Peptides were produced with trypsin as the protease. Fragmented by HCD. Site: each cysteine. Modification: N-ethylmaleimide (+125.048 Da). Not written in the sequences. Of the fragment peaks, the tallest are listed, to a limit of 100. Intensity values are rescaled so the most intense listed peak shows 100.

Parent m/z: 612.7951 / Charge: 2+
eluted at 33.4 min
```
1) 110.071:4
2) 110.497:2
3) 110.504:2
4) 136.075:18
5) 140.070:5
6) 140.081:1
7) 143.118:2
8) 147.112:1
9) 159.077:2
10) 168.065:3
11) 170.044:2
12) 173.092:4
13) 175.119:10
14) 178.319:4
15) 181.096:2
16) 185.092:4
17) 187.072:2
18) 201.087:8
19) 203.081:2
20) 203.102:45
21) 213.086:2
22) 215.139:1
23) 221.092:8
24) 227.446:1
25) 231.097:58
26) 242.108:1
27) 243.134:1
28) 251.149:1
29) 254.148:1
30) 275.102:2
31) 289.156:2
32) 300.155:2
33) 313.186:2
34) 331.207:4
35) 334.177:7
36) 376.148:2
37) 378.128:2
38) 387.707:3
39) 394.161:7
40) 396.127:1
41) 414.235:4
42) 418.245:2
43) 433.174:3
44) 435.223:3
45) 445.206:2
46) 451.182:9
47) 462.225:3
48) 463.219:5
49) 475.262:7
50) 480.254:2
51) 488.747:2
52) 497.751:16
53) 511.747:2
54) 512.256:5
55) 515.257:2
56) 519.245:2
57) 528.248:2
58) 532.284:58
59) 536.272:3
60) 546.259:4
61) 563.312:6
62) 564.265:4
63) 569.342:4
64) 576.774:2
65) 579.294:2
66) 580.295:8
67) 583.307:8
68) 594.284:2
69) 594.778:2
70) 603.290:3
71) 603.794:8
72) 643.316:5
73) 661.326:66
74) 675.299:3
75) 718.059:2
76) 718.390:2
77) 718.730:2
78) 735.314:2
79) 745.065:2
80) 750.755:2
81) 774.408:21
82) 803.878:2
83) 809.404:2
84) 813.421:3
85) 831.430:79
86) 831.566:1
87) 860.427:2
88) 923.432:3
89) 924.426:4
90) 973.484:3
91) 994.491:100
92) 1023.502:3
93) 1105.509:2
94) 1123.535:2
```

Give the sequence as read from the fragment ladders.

The precursor ion (m/z 612.7951, charge 2+) has a neutral mass of 1223.576 Da.

y series from the C-terminal end, starting value H2O + H+ (19.018):
y1 175.119: +156.101 = R
y(n) 331.207: +156.088 = tentatively R, or G + V, order unknown
y(n) 475.262: +144.055 = tentatively G + S, order unknown
y(n) 532.284: +57.022 = G
y(n) 661.326: +129.042 = E
y(n) 774.408: +113.082 = L/I
y(n) 831.430: +57.022 = G
y(n) 994.491: +163.061 = Y
y(n) 1123.535: +129.044 = E
What remains between the final y ion and the whole peptide (MH+)? 101.05 = T

b series, N-terminal residue first, counted from a proton (1.007):
b2 231.097: +230.090 = tentatively E + T, or M + V, order unknown
b3 394.161: +163.064 = Y
b4 451.182: +57.021 = G
b5 564.265: +113.083 = L/I

Sequence with mass gaps: TEYGLEG[gap 144.055][gap 156.088]R. Mass does not tell L from I, so L stands for either.

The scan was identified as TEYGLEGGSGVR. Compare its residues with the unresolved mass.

- GS: calculated 144.053, observed 144.055
- GV: calculated 156.090, observed 156.088
Peptide mass: 1223.578 Da (calculated).

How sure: high
What each peak is: y1 175.119, y3 331.207, y5 475.262, y6 532.284, y7 661.326, y8 774.408, y8^2+ 387.707, y9 831.430, y10 994.491, y10^2+ 497.751, y11 1123.535, b2 231.097, b3 394.161, b4 451.182, b5 564.265, y6-NH3 515.257, y7-H2O 643.316, y9-H2O 813.421, y10-H2O^2+ 488.747, b2-H2O 213.086, b3-H2O 376.148, b4-H2O 433.174, b5-H2O 546.259, b6-H2O 675.299, a2 203.102, a5 536.272, prec-H2O^2+ 603.794, int(EG-CO) 159.077, int(EG) 187.072, int(LE-CO) 215.139, int(YG) 221.092, int(LE) 243.134, int(GLE) 300.155, int(YGL) 334.177, int(EYGL) 463.219, imm. Y 136.075